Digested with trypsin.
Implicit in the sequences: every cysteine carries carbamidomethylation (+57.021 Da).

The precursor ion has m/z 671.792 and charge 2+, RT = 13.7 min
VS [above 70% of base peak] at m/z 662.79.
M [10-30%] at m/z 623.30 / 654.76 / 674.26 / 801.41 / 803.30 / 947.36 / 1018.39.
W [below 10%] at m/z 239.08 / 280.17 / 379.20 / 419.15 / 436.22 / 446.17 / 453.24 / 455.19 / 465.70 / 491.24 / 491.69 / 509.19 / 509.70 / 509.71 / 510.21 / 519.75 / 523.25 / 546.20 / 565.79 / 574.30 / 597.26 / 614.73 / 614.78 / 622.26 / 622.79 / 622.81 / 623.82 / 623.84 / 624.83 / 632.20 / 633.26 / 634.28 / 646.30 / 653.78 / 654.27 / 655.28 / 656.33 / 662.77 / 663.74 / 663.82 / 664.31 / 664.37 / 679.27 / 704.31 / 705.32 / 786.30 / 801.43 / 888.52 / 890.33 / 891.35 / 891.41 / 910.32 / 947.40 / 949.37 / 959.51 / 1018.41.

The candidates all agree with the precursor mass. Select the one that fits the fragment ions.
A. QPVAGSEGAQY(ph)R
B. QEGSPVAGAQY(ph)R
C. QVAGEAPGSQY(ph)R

A; QPVAGSEGAQY(ph)R. Looking at matched b and y ions, we get 8 for A, 2 for B and 1 for C.

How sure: 99%
Peak identities:
379.20 b4-NH3+
436.22 b5-NH3+
453.24 b5+
509.70 y9++
510.21 y9++ M+1
523.25 b6-NH3+
546.20 y3+
622.81 prec-H3PO4++
662.79 prec-H2O++
674.26 y5+
803.30 y6+
890.33 y7+
947.36 y8+
1018.39 y9+